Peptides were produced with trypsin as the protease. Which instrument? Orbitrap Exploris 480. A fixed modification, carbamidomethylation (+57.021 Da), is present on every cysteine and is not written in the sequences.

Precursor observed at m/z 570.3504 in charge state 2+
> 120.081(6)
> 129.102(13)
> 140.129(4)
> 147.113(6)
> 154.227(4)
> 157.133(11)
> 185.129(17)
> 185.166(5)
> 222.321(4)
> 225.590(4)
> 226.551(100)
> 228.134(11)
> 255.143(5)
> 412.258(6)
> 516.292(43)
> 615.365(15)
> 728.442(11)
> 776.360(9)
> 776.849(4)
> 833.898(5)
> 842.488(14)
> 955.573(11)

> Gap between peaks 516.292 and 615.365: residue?
The step is 99.073; valine (V) has residue mass 99.068 and matches it.

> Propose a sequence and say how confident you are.
LALNLVPFPR
Confidence: 0.99

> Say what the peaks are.
- y(4), 516.292
- b(2), 185.129
- y(5), 615.365
- y(7), 842.488
- y(8), 955.573
- a(2), 157.133
- int(LN), 228.134
- y(6), 728.442
- F immonium, 120.081
- b(4), 412.258
- y(2)-NH3, 255.143

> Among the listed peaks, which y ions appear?
y4, y5, y6, y7 and y8.

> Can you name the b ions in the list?
b2 and b4.

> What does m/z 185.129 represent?
At m/z 185.129 the ion is b(2), which denotes the first 2 residues (LA), charge 1+.